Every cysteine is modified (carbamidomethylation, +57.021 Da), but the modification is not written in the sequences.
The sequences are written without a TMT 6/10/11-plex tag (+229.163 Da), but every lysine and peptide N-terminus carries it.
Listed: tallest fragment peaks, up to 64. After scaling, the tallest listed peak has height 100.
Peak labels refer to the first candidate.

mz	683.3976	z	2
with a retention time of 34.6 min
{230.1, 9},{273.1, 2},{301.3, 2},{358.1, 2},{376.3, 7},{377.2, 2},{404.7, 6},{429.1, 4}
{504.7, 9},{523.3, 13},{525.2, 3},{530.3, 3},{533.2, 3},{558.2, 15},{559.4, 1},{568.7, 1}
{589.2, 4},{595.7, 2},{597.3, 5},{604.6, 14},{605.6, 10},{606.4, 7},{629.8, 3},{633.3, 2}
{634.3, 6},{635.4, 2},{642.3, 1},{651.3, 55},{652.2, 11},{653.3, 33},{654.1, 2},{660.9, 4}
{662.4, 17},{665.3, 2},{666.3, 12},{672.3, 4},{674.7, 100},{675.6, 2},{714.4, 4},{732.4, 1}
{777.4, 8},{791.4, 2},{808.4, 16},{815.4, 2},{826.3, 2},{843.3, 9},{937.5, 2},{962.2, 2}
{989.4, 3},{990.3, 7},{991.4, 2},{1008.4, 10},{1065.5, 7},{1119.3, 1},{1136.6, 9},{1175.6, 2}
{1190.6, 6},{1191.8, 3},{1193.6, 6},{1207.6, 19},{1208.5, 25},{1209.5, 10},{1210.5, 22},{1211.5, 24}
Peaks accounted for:
mz,ion
376.3,y1
523.3,y2
808.4,y4
404.7,y4++
937.5,y5
1008.4,y6
504.7,y6++
1065.5,y7
533.2,y7++
301.3,b1
429.1,b3
558.2,b4
714.4,b5
843.3,b6
634.3,y3-H2O
826.3,b6-NH3
273.1,a1
815.4,a6
674.7,prec-H2O++
377.2,y1 iso1
559.4,b4 iso1
Sequence: AGAEREFK, near certain
Modified residues: only the fixed ones; Theoretical neutral mass: 1364.7818 Da; Precursor mass error: -0.8 ppm; Intensity explained: 38%; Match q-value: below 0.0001

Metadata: The sample analysed here came from Mus musculus. Sample conditions: strain: C57BL/6J background; material: hippocampus; time: postnatal day 20; extract: total proteome (phospho-enrichment flow-through), high-pH reversed-phase fraction; tmt mix: 5 control and 5 Ndr1/2 double knockout hippocampi; fraction: high-pH fraction 4. Proteins were proteolysed with trypsin. Setup: Orbitrap Eclipse, CID. The fragment scans are low resolution (about ±0.5 m/z).